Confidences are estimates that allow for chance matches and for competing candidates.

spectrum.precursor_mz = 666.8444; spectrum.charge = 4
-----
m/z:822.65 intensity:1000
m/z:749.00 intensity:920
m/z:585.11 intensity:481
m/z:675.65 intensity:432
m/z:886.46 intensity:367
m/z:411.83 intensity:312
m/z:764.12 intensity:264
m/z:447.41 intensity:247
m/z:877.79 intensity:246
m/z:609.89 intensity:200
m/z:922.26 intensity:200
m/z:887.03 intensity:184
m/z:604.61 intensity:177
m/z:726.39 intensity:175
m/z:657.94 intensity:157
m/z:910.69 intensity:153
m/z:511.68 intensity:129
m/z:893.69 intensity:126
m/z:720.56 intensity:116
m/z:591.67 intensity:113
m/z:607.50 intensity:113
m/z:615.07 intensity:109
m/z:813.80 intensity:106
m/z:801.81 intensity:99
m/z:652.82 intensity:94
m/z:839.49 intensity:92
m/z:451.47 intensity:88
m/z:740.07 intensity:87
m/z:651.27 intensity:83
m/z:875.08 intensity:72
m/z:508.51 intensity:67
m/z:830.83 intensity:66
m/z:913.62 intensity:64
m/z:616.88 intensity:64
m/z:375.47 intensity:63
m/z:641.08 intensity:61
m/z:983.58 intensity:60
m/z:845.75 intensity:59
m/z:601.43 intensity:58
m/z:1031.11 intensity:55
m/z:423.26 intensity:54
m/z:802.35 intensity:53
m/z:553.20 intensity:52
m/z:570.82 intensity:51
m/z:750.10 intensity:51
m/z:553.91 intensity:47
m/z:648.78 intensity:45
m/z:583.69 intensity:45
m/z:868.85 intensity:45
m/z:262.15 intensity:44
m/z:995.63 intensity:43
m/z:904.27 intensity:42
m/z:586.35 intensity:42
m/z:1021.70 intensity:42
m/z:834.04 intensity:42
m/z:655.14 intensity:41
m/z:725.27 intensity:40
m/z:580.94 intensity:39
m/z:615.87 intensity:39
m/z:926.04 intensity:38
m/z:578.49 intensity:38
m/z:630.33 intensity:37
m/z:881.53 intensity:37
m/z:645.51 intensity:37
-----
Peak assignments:
y3+: 375.47
b5++: 411.83
b7++: 511.68
b8++: 585.11
b3+: 604.61
b4+: 675.65
y13++: 720.56
y14-H2O++: 740.07
y14++: 749.00
y15-H2O++: 813.80
b5+ or y15++: 822.65
b13++: 839.49
y7+: 845.75
b14++: 875.08
y16-H2O++: 877.79
y16++: 886.46
b6+: 893.69
b15++: 910.69
y17++: 922.26
y18++: 995.63
b7+: 1021.70
y19++: 1031.11
Top hit: (+304.21)-EVAAFAQFGSDLDAATQQLLSR + a sodium ion in place of a proton (+21.982 Da) (site open)
Probability correct: 0.90
Organism: Mus musculus
Observed mass: 2663.348 Da

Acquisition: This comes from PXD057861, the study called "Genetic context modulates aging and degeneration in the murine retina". The sample is from Mus musculus. Proteomics part of a multi-omics study of retinal aging across nine genetically diverse mouse strains (C57BL/6J, 129S1/SvImJ, NZO/HlLtJ, WSB/EiJ, CAST/EiJ, PWK/PhJ, NOD/ShiLtJ, A/J, BALB/cJ) at 4, 12 and 18+ months in both sexes. Retinal samples were randomized into TMTpro 16-plex multiplexes with a pooled carrier channel, so each run mixes strains and ages. Sample conditions: material: retina; mixed conditions: nine mouse strains at 4, 12 and 18 months, both sexes, plus pooled carrier channel. Proteins were proteolysed with trypsin. Instrument = Orbitrap Eclipse; fragmentation = CID. Fragment masses are of low resolution, good to about 0.5 m/z.